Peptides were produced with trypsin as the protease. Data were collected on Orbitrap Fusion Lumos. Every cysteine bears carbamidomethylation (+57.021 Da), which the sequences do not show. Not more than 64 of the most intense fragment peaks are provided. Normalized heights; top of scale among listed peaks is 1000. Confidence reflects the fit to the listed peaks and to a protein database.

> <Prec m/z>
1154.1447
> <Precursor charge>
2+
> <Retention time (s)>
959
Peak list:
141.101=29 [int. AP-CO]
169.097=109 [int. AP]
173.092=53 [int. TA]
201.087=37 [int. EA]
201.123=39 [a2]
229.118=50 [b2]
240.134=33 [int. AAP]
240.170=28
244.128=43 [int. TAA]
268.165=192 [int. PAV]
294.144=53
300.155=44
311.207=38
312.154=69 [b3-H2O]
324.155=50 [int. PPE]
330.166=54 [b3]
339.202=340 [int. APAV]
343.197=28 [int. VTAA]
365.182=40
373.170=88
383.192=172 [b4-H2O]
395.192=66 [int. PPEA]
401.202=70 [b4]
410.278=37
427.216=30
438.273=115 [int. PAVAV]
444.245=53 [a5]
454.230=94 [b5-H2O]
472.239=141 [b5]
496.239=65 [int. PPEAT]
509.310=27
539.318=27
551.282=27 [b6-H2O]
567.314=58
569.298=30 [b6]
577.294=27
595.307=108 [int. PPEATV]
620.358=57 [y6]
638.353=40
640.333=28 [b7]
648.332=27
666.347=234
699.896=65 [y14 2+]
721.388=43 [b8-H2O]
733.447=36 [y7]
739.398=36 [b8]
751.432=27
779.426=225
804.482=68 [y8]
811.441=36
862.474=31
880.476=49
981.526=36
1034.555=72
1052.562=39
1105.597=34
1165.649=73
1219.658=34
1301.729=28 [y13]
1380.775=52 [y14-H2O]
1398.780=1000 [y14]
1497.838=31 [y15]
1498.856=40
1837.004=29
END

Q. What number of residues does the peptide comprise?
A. Peptide length = 24 residues.

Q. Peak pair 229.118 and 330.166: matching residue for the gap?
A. For a gap of 101.048, the match is threonine (T), with residue mass 101.048.

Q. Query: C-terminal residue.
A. K, that is, lysine.

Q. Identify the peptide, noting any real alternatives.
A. EVTAAPAVAVPPEATVAITTALSK (prob. 0.99)

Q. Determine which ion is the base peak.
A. Assignment for m/z 1398.780: y14, i.e. the last 14 residues (PPEATVAITTALSK), charge 1+.

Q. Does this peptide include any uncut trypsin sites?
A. No missed sites.

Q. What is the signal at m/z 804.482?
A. m/z 804.482 represents y8, namely the last 8 residues (AITTALSK), charge 1+.